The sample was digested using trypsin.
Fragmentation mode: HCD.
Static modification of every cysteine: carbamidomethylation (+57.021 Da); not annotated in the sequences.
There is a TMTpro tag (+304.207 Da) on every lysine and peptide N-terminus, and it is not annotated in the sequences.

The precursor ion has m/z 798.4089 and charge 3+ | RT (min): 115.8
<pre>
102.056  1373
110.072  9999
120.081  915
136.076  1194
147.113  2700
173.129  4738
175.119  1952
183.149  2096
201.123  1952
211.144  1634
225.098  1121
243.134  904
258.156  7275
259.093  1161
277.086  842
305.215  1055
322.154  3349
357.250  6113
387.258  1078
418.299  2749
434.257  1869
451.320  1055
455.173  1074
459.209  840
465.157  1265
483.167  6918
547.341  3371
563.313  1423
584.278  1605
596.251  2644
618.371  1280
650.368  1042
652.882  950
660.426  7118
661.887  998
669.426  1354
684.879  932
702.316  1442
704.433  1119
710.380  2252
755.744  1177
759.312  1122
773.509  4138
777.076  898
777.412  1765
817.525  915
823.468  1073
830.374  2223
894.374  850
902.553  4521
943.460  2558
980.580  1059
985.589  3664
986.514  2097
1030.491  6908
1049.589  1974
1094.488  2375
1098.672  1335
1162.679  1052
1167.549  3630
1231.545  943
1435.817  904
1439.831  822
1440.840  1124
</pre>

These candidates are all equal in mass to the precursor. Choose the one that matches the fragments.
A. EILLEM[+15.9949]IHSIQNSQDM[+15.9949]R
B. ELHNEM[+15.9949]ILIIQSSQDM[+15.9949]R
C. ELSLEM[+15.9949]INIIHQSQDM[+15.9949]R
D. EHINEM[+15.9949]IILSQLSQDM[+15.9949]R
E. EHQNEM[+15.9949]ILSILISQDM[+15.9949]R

The answer is A.

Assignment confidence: 99%
Peak annotations:
- 102.056: imm. E
- 110.072: imm. H
- 175.119: y1+
- 258.156: y2-CH4SO+
- 305.215: tag ion
- 322.154: y2+
- 434.257: b1+
- 547.341: b2+
- 650.368: b8++
- 660.426: b3+
- 684.879: b9-H2O++
- 702.316: y6-CH4SO+
- 773.509: b4+
- 777.076: precursor-CH4SO+++
- 777.412: precursor-CH4SO+++ isotope
- 830.374: y7-CH4SO+
- 894.374: y7+
- 902.553: b5+
- 943.460: y8-CH4SO+
- 985.589: b6-CH4SO+
- 1030.491: y9-CH4SO+
- 1049.589: b6+
- 1094.488: y9+
- 1098.672: b7-CH4SO+
- 1162.679: b7+
- 1167.549: y10-CH4SO+
- 1231.545: y10+